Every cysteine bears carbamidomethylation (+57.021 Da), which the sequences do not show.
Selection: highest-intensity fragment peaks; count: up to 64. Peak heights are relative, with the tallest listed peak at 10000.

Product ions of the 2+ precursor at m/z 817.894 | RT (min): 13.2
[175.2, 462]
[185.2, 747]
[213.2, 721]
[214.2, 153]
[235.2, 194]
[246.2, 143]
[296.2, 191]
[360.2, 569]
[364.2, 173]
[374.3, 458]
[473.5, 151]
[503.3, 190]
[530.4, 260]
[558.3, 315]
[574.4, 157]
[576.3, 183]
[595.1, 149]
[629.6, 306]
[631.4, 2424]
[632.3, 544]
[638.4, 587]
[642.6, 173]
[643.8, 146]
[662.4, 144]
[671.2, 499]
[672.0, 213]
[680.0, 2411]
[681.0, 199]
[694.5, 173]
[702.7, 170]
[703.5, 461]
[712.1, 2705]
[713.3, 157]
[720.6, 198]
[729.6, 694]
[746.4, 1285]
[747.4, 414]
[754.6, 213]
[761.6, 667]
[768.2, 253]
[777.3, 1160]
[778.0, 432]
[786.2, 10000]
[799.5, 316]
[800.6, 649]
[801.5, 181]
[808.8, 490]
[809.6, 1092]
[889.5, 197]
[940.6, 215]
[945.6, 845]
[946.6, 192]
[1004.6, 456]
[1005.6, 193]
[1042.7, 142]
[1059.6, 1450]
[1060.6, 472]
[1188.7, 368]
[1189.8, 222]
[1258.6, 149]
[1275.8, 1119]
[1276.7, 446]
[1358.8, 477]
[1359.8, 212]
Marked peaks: 175.2 (y_1), 185.2 (a_2), 213.2 (b_2), 246.2 (y_2), 360.2 (b_3), 374.3 (y_3), 503.3 (y_4), 530.4 (y_10++), 558.3 (b_5-H2O), 574.4 (y_5), 576.3 (b_5), 631.4 (y_6), 632.3 (y_6 isotope), 638.4 (y_12++), 712.1 (y_13++), 746.4 (y_7), 747.4 (y_7 isotope), 761.6 (y_14++), 799.5 (y_8-H2O), 889.5 (b_8), 945.6 (y_9), 946.6 (y_9 isotope), 1004.6 (b_9), 1005.6 (b_9 isotope), 1059.6 (y_10), 1060.6 (y_10 isotope), 1188.7 (y_11), 1189.8 (y_11 isotope), 1275.8 (y_12), 1276.7 (y_12 isotope)
Peptide: LVM[+15.9949]SENKADGAEQAR, probability 0.99
Share of listed intensity explained: 46%
Measured neutral mass: 1633.773 Da
Residues the ladder does not order: K7-A8

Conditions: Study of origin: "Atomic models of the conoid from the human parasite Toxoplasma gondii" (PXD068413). Taxon: Toxoplasma gondii. The digesting enzyme was trypsin. The instrument used was Orbitrap Eclipse. Fragment m/z values are accurate only to about 0.5.